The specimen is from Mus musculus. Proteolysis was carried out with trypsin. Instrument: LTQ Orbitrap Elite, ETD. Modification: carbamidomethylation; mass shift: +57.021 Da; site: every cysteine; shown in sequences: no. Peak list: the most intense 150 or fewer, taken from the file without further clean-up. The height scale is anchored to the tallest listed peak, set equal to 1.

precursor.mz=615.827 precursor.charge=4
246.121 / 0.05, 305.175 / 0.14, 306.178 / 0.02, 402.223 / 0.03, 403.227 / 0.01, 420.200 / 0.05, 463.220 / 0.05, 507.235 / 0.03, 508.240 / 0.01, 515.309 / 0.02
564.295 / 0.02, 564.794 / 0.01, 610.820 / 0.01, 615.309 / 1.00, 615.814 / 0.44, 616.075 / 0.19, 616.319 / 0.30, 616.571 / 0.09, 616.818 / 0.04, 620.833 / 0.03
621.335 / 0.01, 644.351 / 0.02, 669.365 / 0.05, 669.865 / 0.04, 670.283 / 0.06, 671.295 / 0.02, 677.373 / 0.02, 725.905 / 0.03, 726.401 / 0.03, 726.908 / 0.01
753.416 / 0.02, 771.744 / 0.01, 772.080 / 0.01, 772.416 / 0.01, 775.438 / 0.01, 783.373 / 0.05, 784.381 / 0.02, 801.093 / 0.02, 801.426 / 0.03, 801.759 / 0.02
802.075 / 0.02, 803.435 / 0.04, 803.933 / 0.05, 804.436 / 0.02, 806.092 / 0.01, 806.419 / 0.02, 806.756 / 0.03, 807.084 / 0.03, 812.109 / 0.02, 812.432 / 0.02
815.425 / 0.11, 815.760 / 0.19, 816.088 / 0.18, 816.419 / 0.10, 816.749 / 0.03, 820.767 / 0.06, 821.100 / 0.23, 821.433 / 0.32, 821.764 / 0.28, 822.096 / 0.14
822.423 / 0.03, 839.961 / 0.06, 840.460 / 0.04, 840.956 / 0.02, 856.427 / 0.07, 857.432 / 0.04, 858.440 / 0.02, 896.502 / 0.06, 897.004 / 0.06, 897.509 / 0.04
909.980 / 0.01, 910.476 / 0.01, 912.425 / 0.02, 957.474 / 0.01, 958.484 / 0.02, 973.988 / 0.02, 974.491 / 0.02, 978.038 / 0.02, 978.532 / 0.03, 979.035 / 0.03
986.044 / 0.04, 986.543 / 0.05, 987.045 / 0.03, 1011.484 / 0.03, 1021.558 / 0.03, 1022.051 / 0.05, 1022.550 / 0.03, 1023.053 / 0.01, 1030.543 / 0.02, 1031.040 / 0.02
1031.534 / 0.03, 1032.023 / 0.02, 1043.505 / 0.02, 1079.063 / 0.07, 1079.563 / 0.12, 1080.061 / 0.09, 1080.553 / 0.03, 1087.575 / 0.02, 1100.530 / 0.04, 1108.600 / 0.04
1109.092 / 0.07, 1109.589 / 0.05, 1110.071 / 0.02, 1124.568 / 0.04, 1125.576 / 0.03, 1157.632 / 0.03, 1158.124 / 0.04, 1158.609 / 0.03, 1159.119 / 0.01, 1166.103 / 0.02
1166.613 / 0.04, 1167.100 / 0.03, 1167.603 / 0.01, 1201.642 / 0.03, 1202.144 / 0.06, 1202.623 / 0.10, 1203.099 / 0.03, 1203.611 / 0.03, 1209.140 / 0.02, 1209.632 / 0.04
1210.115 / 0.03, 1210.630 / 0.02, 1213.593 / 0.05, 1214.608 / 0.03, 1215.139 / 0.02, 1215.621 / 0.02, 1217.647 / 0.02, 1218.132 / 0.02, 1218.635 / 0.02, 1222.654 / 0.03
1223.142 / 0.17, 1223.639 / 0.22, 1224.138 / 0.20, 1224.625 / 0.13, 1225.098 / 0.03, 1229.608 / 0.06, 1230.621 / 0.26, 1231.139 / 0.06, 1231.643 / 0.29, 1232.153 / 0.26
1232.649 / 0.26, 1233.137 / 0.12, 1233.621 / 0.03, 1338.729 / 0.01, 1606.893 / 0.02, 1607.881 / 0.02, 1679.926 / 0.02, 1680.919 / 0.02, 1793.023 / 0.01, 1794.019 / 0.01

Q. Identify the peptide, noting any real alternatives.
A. MRDSYIEVLLPLGTDPELRDK
Chance of being right: 99%

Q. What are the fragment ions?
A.
c2	305.175
z19(2+) isotope	1079.563
z19(2+) 2nd isotope	1080.061
c19(2+) isotope	1109.092
z19(2+)	1079.063
z7	856.427
z15(2+)	839.961
z16(2+) isotope	897.004
prec(3+)	820.767
z16(2+)	896.502
z2	246.121
c3	420.200
c6	783.373
z18(2+) isotope	1022.051
c19(2+) 2nd isotope	1109.589
z12(2+)	669.365
z12(2+) isotope	669.865
c19(2+)	1108.600
z15(2+) isotope	840.460
z7+1	857.432
c9	1124.568
z16(2+) 2nd isotope	897.509
c20(2+) isotope	1166.613
z13(2+)	725.905
z17(2+) isotope	978.532
c4	507.235
c9 isotope	1125.576
z18(2+) 2nd isotope	1022.550
c18(2+) 2nd isotope	1031.534
z3	402.223
z18(2+)	1021.558
z13(2+) isotope	726.401
z17(2+) 2nd isotope	979.035
c8	1011.484
z17(2+)	978.038
c20(2+)	1166.103
c18(2+) isotope	1031.040
z15(2+) 2nd isotope	840.956
z4	515.309
c17(2+)	973.988
c2 isotope	306.178
c17(2+) isotope	974.491
z10(2+)	564.295
z5	644.351
z15+1	1679.926
c6 isotope	784.381
z15+1 isotope	1680.919
c18(2+)	1030.543
z7+1 isotope	858.440
c7	912.425
z8+1	958.484
z20(3+)	771.744
z14(2+)	775.438
z12+1	1338.729
z20(3+) isotope	772.080
z20(3+) 2nd isotope	772.416
z13(2+) 2nd isotope	726.908
z10(2+) isotope	564.794
z8	957.474
z18(2+) 3rd isotope	1023.053
c4 isotope	508.240
z3+1	403.227

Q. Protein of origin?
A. Acyl-coenzyme A thioesterase 9, mitochondrial (Acot9, Q9R0X4), residues 82 to 102.